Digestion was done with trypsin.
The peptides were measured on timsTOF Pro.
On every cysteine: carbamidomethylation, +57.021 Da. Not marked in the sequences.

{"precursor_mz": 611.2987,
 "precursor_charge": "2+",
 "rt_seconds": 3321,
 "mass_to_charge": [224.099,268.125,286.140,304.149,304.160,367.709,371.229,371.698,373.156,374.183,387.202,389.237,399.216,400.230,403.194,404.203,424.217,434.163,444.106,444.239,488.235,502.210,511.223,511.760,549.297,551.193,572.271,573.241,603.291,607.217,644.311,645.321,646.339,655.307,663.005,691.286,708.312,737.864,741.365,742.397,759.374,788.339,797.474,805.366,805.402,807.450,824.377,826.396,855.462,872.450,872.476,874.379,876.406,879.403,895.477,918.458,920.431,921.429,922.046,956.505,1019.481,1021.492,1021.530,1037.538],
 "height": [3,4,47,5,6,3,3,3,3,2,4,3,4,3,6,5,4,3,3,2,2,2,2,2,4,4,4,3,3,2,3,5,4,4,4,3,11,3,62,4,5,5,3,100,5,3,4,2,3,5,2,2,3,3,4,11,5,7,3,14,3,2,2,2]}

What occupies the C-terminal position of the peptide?
R (arginine).

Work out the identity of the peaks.
286.140 b3-H2O | 304.149 b3 | 304.160 y2 | 399.216 b4-H2O | 403.194 y6²⁺ | 434.163 y3-NH3 | 502.210 internal-PAWM[Oxidation] | 644.311 y5-CH4SO | 691.286 y5-NH3 | 708.312 y5 | 741.365 y6-CH4SO | 788.339 y6-NH3 | 805.366 y6 | 918.458 y7 | 1019.481 y8

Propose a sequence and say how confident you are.
TTTIPAWM[Oxidation]ER, confident, 99%